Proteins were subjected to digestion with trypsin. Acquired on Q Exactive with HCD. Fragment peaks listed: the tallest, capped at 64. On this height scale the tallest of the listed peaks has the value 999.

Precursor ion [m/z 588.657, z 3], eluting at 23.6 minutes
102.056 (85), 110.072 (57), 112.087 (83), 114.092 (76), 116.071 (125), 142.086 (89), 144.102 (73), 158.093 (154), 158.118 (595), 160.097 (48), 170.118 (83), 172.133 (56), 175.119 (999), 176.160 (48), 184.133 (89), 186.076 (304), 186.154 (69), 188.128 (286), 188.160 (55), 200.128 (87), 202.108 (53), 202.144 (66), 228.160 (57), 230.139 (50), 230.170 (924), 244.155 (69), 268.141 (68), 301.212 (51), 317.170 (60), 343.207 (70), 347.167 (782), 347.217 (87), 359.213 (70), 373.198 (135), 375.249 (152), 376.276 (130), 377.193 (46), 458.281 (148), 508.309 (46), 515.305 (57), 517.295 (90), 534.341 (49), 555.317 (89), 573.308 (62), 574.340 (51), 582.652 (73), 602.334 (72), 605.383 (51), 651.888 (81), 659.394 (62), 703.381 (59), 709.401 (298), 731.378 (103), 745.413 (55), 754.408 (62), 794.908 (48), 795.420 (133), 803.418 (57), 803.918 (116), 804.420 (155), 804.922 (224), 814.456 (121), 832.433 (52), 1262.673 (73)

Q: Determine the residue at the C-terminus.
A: Arginine, R.

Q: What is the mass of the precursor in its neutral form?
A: 1762.949 Da, i.e. (m/z − 1.00728) × 3.

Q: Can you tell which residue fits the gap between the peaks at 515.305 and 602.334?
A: The spacing of 87.029 matches serine (S), whose residue mass is 87.032.

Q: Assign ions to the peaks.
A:
  175.119 y1
  230.170 whole tag
  347.167 y3
  709.401 b8++
  158.093 y1-NH3
  458.281 b1
  795.420 b10++
  731.378 b4
  517.295 y7++
  102.056 immonium E
  112.087 immonium R-NH3
  651.888 b7++
  582.652 precursor-H2O+++
  602.334 b3
  573.308 y8-NH3++
  703.381 a4
  515.305 b2
  832.433 b5
  574.340 a3

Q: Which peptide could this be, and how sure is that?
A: (tmt)-K(succ)GSETLK(tmt)DGDR 90%

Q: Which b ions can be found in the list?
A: b1, b2, b3, b4, b5, b7, b8 and b10.